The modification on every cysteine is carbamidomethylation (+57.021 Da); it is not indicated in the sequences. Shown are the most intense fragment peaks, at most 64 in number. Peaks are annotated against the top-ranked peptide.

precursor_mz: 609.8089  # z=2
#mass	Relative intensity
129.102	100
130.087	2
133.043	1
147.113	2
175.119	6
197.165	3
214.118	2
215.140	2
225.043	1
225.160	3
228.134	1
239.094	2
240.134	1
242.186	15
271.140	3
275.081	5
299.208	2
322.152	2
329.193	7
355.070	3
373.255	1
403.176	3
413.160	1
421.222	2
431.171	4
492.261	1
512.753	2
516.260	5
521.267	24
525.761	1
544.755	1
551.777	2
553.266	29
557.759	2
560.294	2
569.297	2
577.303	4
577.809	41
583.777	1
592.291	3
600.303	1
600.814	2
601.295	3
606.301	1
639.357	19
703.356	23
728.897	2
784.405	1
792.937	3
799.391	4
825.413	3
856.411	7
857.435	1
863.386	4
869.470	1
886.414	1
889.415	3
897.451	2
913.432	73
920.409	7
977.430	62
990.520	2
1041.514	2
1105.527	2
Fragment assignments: 175.12 is y1 +R | 322.15 is y2 +M[+15.9949] | 421.22 is y3 +V | 492.26 is y4 +A | 606.30 is y5 +N | 703.36 is y6 +P | 863.39 is y7 +C | 920.41 is y8 +G | 977.43 is y9 +G | 1105.53 is y10 +K | 553.27 is y10^2 | 242.19 is b2 +LK | 299.21 is b3 +G | 516.26 is b5 +GC | 639.36 is y6-CH4SO | 799.39 is y7-CH4SO | 856.41 is y8-CH4SO | 913.43 is y9-CH4SO | 521.27 is y10-CH4SO^2 | 544.76 is y10-NH3^2 | 225.16 is b2-NH3 | 577.81 is precursor-CH4SO^2 | 601.30 is precursor-NH3^2 | 275.08 is int GGC | 403.18 is int KGGC | 133.04 is imm C(cam)
Likeliest peptide: LKGGCPNAVM[+15.9949]R
Confidence in the match: almost certain, 99%
Formula: C49H87N17O15S2; Calculated monoisotopic mass: 1217.6009 Da; Precursor mass error: +1.9 ppm; Share of listed intensity explained: 65%; Order taken from the database: none

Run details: The proteins had been digested by trypsin. The fragments were produced by HCD.